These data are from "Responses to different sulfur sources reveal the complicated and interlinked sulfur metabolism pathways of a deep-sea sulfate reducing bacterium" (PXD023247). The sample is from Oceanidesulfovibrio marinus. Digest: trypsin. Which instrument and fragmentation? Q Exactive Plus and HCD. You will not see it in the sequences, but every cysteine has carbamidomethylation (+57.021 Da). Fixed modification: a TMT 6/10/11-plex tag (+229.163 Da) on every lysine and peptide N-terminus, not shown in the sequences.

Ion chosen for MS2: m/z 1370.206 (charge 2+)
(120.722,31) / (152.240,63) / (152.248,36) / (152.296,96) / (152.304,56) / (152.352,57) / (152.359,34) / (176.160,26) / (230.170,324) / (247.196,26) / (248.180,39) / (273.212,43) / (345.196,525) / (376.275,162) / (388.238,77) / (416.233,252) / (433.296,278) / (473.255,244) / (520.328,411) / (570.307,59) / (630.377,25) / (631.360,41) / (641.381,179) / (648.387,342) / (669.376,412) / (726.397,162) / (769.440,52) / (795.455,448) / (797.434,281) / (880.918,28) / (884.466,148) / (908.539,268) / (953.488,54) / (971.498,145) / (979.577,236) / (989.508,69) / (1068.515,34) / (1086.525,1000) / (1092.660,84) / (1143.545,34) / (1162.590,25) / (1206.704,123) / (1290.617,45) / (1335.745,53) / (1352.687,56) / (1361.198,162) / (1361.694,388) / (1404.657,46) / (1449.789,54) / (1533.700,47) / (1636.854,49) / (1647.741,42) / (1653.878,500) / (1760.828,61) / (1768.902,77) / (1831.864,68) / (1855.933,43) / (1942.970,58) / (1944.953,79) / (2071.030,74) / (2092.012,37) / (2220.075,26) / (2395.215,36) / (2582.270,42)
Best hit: DAGPVGASSN(+0.98)GFNENLALFQSGK, very strong
Chemical formula: C114[13C]8H189N29[15N]2O40
Calculated monoisotopic mass: 2738.3917 Da
Bonds covered: 22 of 22
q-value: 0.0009
Precursor neutral mass: 2738.397 Da
Order not shown by the fragments: none
Interpreted peaks:
(120.722,31) [?] / (152.240,63) [?] / (152.248,36) [?] / (152.296,96) [?] / (152.304,56) [?] / (152.352,57) [?] / (152.359,34) [?] / (176.160,26) [?] / (230.170,324) [intact tag] / (247.196,26) [?] / (248.180,39) [?] / (273.212,43) [?] / (345.196,525) [b1] / (376.275,162) [y1] / (388.238,77) [a2] / (416.233,252) [b2] / (433.296,278) [y2] / (473.255,244) [b3] / (520.328,411) [y3] / (570.307,59) [b4] / (630.377,25) [y4-H2O] / (631.360,41) [y4-NH3] / (641.381,179) [a5] / (648.387,342) [y4] / (669.376,412) [b5] / (726.397,162) [b6] / (769.440,52) [a7] / (795.455,448) [y5] / (797.434,281) [b7] / (880.918,28) [?] / (884.466,148) [b8] / (908.539,268) [y6] / (953.488,54) [b9-H2O] / (971.498,145) [b9] / (979.577,236) [y7] / (989.508,69) [?] / (1068.515,34) [b10-H2O] / (1086.525,1000) [b10] / (1092.660,84) [y8] / (1143.545,34) [b11] / (1162.590,25) [y21^2+] / (1206.704,123) [y9] / (1290.617,45) [b12] / (1335.745,53) [y10] / (1352.687,56) [?] / (1361.198,162) [precursor-H2O^2+] / (1361.694,388) [precursor-NH3^2+] / (1404.657,46) [b13] / (1449.789,54) [y11] / (1533.700,47) [b14] / (1636.854,49) [y13-NH3] / (1647.741,42) [b15] / (1653.878,500) [y13] / (1760.828,61) [b16] / (1768.902,77) [y14] / (1831.864,68) [b17] / (1855.933,43) [y15] / (1942.970,58) [y16] / (1944.953,79) [b18] / (2071.030,74) [y18] / (2092.012,37) [b19] / (2220.075,26) [b20] / (2395.215,36) [y22] / (2582.270,42) [?]